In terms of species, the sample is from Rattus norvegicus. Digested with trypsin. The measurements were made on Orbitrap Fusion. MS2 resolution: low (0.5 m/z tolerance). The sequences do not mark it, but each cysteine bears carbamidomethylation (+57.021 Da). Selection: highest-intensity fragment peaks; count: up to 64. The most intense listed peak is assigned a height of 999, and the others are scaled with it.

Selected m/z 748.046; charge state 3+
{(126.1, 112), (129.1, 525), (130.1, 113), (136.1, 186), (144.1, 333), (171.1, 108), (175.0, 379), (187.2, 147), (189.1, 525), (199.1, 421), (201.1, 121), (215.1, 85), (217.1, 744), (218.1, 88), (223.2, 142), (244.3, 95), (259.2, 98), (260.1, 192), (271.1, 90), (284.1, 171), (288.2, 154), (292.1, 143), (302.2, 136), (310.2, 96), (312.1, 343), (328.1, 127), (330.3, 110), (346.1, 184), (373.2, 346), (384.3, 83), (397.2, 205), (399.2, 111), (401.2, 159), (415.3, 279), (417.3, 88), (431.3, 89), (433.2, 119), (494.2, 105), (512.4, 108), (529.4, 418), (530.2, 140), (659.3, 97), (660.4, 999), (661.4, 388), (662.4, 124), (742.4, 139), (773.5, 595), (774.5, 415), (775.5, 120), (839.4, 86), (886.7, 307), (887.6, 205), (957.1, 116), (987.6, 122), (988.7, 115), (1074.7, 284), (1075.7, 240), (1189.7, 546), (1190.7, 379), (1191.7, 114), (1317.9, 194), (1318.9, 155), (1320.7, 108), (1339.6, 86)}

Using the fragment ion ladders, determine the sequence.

The precursor ion (m/z 748.046, charge 3+) has a neutral mass of 2241.116 Da.

Starting from water plus a proton (19.018), the y series reads from the C-terminus:
y1 175.0: +156.0 = R
y2 288.2: +113.2 = L/I
y3 401.2: +113.0 = L/I
y4 529.4: +128.2 = K/Q
y5 660.4: +131.0 = M
y6 773.5: +113.1 = L/I
y7 886.7: +113.2 = L/I
y8 987.6: +100.9 = T
y9 1074.7: +87.1 = S
y10 1189.7: +115.0 = D
y11 1317.9: +128.2 = K/Q
From the last y ion up to MH+: 924.2 = an unresolved gap

Beginning at a proton (1.007), read the b ions from the N-terminus:
b2 217.1: +216.1 = tentatively D + T, or E + S, order unknown
b3 330.3: +113.2 = L/I
b4 417.3: +87.0 = S

b 417.3 plus y 1317.9 differs from the neutral mass plus two protons by 507.9 = an unresolved gap

Putting the steps together: <216.1>LS<507.9>(K/Q)DSTLLM(K/Q)LLR. This is not a full sequence. L stands for leucine or isoleucine, which have the same mass.

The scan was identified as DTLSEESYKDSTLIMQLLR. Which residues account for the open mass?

DT weighs 216.075, for the gap of 216.1.
EESY weighs 508.181, for the gap of 507.9.
Its calculated mass is 2241.120 Da, and the precursor gives 2241.116.

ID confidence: 0.99
Assignments: y1 at 175.0, y2 at 288.2, y3 at 401.2, y4 at 529.4, y5 at 660.4, y6 at 773.5, y7 at 886.7, y8 at 987.6, y9 at 1074.7, y10 at 1189.7, y11 at 1317.9, y11 2+ at 659.3, y16 2+ at 957.1, b2 at 217.1, b3 at 330.3, b4 at 417.3, y2-NH3 at 271.1, y3-NH3 at 384.3, y4-NH3 at 512.4, b2-H2O at 199.1, b4-H2O at 399.2, a2 at 189.1, a3 at 302.2, precursor-H2O 3+ at 742.4, imm(Y) at 136.1, y4 isotope at 530.2, y5 isotope at 661.4, y7 isotope at 887.6, y9 isotope at 1075.7, y10 isotope at 1190.7, y11 isotope at 1318.9